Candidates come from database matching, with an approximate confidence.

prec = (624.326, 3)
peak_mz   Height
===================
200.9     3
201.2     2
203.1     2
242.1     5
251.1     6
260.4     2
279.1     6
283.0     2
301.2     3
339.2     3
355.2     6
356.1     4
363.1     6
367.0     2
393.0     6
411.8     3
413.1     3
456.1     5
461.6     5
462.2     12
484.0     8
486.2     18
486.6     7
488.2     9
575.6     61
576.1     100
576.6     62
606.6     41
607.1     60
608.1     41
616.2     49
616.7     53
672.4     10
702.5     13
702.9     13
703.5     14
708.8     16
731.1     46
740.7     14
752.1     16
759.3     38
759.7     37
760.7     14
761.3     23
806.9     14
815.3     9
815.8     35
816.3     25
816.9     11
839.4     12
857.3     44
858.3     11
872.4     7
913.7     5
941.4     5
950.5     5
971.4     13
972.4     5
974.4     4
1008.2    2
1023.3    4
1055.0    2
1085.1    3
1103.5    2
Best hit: GAILTEGEQNLNFISHK
Match probability: 0.90
Elemental formula: C82H131N23O27 | Matched intensity: 12% | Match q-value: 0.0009 | Precursor neutral mass: 1869.956 Da
Fragment assignments:
242.1 b3
355.2 b4
456.1 b5
486.6 y8(2+)
708.8 y12(2+)
759.3 y13(2+)
806.9 y14-17(2+) or y14-18(2+)
815.8 y14(2+)

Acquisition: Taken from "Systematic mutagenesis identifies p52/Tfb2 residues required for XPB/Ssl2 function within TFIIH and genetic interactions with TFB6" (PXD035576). This sample is of Saccharomyces cerevisiae origin. The sample: material: Rad3-protein A immunoprecipitate (TFIIH) from whole-cell extract; medium: CSM minus leucine; extract: IgG pull-down, TEV elution, trypsin digest. Digestion of the proteins employed trypsin. Tandem mass spectra were obtained on Orbitrap Eclipse. Expect fragment mass errors of up to 0.5 m/z.